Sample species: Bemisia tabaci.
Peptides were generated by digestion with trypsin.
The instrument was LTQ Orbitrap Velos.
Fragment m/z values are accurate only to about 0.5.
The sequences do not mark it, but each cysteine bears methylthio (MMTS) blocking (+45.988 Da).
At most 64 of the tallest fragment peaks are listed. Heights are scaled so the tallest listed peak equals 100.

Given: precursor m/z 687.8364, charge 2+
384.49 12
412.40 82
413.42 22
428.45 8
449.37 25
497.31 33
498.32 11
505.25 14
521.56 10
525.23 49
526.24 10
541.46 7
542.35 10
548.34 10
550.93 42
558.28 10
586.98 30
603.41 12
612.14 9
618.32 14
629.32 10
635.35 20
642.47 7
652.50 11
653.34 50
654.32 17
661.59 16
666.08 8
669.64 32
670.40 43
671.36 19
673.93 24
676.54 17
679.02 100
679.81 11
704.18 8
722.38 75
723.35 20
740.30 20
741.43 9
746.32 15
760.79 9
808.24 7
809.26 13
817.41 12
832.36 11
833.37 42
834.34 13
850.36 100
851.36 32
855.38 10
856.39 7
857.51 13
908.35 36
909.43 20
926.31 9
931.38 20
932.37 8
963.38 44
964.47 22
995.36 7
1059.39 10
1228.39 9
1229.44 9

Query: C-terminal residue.
Lysine (K)

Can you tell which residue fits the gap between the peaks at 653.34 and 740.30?
A difference of 86.96 is observed; it matches serine (S), residue mass 87.03.

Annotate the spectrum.
* 449.37 = y4
* 525.23 = b4
* 526.24 = b4 M+1
* 548.34 = y5
* 550.93 = y10 2+
* 618.32 = y6-NH3
* 635.35 = y6
* 653.34 = b5
* 654.32 = b5 M+1
* 679.02 = prec-H2O 2+
* 722.38 = y7
* 740.30 = b6
* 741.43 = b6 M+1
* 833.37 = y8-NH3
* 834.34 = y8-NH3 M+1
* 850.36 = y8
* 851.36 = y8 M+1
* 926.31 = b8
* 963.38 = y9
* 964.47 = y9 M+1
* 995.36 = b9-H2O

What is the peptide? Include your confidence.
[-17.0265]-QYHIQSSVSTNK
Confidence: 0.99
Close rivals: none

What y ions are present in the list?
y4, y5, y6, y7, y8, y9 and y10.